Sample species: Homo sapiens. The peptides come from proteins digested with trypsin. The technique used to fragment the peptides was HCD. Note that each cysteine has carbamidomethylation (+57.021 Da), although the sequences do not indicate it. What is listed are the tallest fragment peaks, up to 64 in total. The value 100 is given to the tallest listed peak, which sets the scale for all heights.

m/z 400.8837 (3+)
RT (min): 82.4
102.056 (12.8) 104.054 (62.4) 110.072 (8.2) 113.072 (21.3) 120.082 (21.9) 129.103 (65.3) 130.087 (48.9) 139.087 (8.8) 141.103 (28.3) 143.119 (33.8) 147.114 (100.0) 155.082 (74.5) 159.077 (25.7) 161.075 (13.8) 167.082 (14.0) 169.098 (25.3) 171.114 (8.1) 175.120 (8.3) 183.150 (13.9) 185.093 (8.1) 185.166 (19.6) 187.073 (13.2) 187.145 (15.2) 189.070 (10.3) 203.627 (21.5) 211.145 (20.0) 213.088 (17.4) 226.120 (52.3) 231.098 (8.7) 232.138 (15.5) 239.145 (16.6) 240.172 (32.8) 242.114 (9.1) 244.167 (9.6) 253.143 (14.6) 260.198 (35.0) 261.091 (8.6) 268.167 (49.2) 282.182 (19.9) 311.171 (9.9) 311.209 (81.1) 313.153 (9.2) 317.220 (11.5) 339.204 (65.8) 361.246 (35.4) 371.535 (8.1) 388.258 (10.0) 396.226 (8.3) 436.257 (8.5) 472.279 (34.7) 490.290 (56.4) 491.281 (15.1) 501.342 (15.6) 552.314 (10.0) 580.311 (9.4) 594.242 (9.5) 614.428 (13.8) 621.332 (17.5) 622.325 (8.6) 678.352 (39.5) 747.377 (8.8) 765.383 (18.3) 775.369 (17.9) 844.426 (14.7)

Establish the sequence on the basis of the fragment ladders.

The precursor, m/z 400.8837 with charge state 3+, has neutral mass 1199.629 Da.

We read the y series from the C-terminus, starting from water plus a proton (19.018):
y1 147.114: +128.096 = K
y2 260.198: +113.084 = L/I
y3 361.246: +101.048 = T
y4 490.290: +129.044 = E
y5 621.332: +131.042 = M
y6 678.352: +57.020 = G
y7 765.383: +87.031 = S
What remains between the final y ion and the whole peptide (MH+)? 435.25 = a gap that this step does not resolve

The b ladder begins at 1.007 (a proton) and is read from the N-terminus:
b2 169.098: +168.091 = a gap (could be A + P, in either order)
b3 226.120: +57.022 = G
b4 339.204: +113.084 = L/I
b5 436.257: +97.053 = P
b7 580.311: +144.054 = a gap (could be G + S, in either order)

Result: [gap 168.091]GLPSGMETLK, incomplete where a mass is shown. Each L may be isoleucine.

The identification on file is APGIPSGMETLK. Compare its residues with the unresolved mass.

AP weighs 168.090, for the gap of 168.091.
Whole peptide: calculated 1199.622 Da, measured 1199.629.

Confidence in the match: near certain
Annotated peaks: 102.056 -> immonium E | 104.054 -> immonium M | 129.103 -> y1-H2O | 130.087 -> y1-NH3 | 141.103 -> a2 | 143.119 -> internal GI-CO | 147.114 -> y1 | 155.082 -> internal PG | 161.075 -> internal GM-CO | 167.082 -> internal PS-H2O | 169.098 -> b2 | 171.114 -> internal GI | 183.150 -> internal IP-CO | 185.093 -> internal PS | 189.070 -> internal GM | 211.145 -> internal IP | 213.088 -> internal ET-H2O | 226.120 -> b3 | 231.098 -> internal ET | 242.114 -> internal PSG | 260.198 -> y2 | 261.091 -> internal ME | 268.167 -> internal PGI | 311.171 -> y5²⁺ | 311.209 -> a4 | 339.204 -> b4 | 361.246 -> y3 | 436.257 -> b5 | 472.279 -> y4-H2O | 490.290 -> y4 | 552.314 -> a7 | 580.311 -> b7 | 621.332 -> y5 | 678.352 -> y6 | 747.377 -> y7-H2O | 765.383 -> y7 | 844.426 -> y8-H2O